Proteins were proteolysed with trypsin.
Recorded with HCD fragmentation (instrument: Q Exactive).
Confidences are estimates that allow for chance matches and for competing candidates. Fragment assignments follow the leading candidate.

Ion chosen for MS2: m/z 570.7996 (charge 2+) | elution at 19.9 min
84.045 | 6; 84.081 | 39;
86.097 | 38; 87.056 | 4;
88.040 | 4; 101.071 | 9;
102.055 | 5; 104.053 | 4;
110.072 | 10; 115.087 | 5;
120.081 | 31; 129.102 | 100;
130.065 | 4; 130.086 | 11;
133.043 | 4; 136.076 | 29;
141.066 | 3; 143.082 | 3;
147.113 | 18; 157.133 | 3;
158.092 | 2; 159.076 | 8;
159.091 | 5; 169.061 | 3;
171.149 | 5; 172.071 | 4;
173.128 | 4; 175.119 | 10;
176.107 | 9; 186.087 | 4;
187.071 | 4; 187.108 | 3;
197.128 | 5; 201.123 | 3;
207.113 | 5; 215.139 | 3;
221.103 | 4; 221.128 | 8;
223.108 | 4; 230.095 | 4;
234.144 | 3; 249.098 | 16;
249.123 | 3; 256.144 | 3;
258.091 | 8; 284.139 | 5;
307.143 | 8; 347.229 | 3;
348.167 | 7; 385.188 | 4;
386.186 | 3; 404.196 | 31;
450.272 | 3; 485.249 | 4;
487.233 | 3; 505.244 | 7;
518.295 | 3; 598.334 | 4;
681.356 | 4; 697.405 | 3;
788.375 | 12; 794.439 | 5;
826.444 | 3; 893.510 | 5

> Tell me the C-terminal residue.
Lysine (K).

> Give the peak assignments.
y1 147.113 | y2 307.143 | y3 404.196 | y4 505.244 | y6 788.375 | b4 450.272 | y1-H2O 129.102 | y1-NH3 130.086 | y3-H2O 386.186 | y4-H2O 487.233 | b2-H2O 207.113 | a1 84.045 | a2 197.128 | int PWT 385.188 | Imm-K-NH3 84.081 | Imm-L/I 86.097 | Imm-Q 101.071 | Imm-C(cam) 133.043 | Imm-W 159.091

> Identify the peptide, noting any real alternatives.
  (pyro)-QLKPWTPC(cam)K - confident, 99%

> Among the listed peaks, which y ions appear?
y1, y2, y3, y4 and y6.